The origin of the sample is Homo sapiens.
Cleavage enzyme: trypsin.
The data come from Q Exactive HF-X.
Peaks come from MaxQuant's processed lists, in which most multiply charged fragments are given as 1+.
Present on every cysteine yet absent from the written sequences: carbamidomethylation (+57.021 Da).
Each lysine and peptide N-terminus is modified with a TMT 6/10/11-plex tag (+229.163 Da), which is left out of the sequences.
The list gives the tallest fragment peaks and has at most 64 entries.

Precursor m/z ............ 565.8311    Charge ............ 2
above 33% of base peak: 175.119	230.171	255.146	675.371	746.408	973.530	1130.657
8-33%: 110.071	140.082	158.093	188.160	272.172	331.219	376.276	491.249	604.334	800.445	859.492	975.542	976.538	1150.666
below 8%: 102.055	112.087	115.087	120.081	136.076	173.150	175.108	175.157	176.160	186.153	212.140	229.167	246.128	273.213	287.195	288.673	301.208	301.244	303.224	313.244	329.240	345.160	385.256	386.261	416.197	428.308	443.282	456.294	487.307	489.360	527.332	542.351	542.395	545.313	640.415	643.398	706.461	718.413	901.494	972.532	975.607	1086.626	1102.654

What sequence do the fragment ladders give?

Precursor (2+) at m/z 565.8311: neutral mass 1129.648 Da.

y ladder, read from the C-terminal end, beginning with water plus a proton (19.018):
y1 175.119: +156.101 = R
y2 272.172: +97.053 = P
y3 385.256: +113.084 = L/I
y4 456.294: +71.038 = A
y5 527.332: +71.038 = A
y6 640.415: +113.083 = L/I
y7 800.445: +160.030 = C(+57.02)
From the last y ion to the intact peptide (MH+): 330.21 = T with the terminal +229.16

b ions, from the N-terminus, starting at a proton (1.007):
b1 331.219: +330.212 = T with the terminal +229.16
b2 491.249: +160.030 = C(+57.02)
b3 604.334: +113.085 = L/I
b4 675.371: +71.037 = A
b5 746.408: +71.037 = A
b6 859.492: +113.084 = L/I
Spacing between the final b ion and MH+ minus water: 253.15 = a gap that fits P + R (order open)

The peptide TCIAAIPR is the match, with a theoretical mass of 1129.648 Da. Note that the steps do not separate L from I.

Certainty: 99%
Matched peaks: 112.087 -> immonium R-NH3; 158.093 -> y1-NH3; 175.119 -> y1; 230.171 -> whole tag; 255.146 -> y2-NH3; 272.172 -> y2; 303.224 -> a1; 331.219 -> b1; 345.160 -> int CIA; 385.256 -> y3; 416.197 -> int CIAA; 456.294 -> y4; 491.249 -> b2; 527.332 -> y5; 604.334 -> b3; 640.415 -> y6; 675.371 -> b4; 718.413 -> a5; 746.408 -> b5; 800.445 -> y7; 859.492 -> b6; 1130.657 -> parent